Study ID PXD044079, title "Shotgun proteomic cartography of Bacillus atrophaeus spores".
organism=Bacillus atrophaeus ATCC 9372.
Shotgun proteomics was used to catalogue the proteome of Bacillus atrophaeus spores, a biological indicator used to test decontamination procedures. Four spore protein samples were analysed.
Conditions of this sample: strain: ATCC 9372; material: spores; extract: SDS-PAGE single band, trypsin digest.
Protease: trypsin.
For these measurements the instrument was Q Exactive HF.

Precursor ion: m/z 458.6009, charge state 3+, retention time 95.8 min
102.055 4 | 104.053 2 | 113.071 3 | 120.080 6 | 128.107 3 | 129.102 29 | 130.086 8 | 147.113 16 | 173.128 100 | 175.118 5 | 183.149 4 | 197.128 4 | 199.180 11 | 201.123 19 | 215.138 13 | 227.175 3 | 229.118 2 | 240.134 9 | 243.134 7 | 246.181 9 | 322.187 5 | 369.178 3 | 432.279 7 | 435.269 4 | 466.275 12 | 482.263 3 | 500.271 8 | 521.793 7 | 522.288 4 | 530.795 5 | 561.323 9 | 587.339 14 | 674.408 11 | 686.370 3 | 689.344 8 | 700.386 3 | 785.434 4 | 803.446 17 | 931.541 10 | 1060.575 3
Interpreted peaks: 147.11 y1+ +K; 246.18 y2+ +V; 173.13 y3++ +V; 432.28 y4+ +S; 561.32 y5+ +E; 674.41 y6+ +I; 803.45 y7+ +E; 931.54 y8+ +K; 466.28 y8++; 530.80 y9++ +E; 587.34 y10++ +L; 201.12 b2+ +SL; 700.39 b6+; 129.10 y1-H2O+; 130.09 y1-NH3+; 785.43 y7-H2O+; 521.79 y9-H2O++; 522.29 y9-NH3++; 199.18 internal LL-CO; 215.14 internal LE-CO; 227.18 internal LL; 243.13 internal LE; 500.27 internal LEKE; 102.06 imm. E
Best candidate: SLLEKEIESVVK (99%)
Mods: none; Formula: C61H108N14O21; Theoretical neutral mass: 1372.7813 Da; Precursor error: -0.3 ppm; Protein: Amidohydrolase (BATR1942_02665, A0ABN3Z694); Protein positions: 273-284; Species: Bacillus atrophaeus; Observed mass: 1372.781 Da